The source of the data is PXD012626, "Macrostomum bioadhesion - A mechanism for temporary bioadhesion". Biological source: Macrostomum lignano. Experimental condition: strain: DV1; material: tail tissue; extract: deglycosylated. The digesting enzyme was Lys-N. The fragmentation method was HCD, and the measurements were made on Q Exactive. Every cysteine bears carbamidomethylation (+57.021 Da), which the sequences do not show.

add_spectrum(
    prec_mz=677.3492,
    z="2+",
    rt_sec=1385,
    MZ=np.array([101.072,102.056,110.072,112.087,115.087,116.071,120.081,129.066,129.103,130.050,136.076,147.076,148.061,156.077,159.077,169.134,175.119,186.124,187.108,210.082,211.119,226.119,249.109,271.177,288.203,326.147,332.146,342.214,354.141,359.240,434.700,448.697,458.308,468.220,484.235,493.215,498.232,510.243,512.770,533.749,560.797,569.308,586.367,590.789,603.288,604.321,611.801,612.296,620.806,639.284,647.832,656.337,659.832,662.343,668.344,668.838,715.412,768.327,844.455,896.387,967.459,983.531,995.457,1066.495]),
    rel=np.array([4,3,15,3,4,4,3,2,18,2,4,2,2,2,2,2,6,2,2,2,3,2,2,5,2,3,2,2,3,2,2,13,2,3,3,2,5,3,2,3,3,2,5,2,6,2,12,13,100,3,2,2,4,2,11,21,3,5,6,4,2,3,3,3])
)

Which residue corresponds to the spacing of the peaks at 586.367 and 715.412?
Spacing 129.045 -> glutamate (E), residue mass 129.043.

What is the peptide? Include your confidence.
(ac)-SSHREEQVARL
Confidence: 99%
Lower-ranked matches: n/a

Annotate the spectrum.
288.203: y2 +RL | 359.240: y3 +A | 458.308: y4 +V | 586.367: y5 +Q | 715.412: y6 +E | 844.455: y7 +E | 569.308: y9 2+ +HR | 130.050: b1 +(ac)-S | 354.141: b3 +SH | 510.243: b4 +R | 639.284: b5 +E | 768.327: b6 +E | 896.387: b7 +Q | 448.697: b7 2+ | 995.457: b8 +V | 498.232: b8 2+ | 1066.495: b9 +A | 533.749: b9 2+ | 611.801: b10 2+ +R | 271.177: y2-NH3 | 342.214: y3-NH3 | 983.531: y8-NH3 | 560.797: y9-NH3 2+ | 493.215: b4-NH3 | 603.288: b10-NH3 2+ | 102.056: a1 | 326.147: a3 | 967.459: a8 | 668.344: precursor-H2O 2+ | 668.838: precursor-NH3 2+ | 101.072: immonium Q | 110.072: immonium H | 112.087: immonium R-NH3

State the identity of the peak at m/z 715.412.
At m/z 715.412: y6, corresponding to the last 6 residues (EQVARL), charge 1+.

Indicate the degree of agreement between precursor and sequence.
With a calculated m/z of 677.3471, the error comes to +3.1 ppm.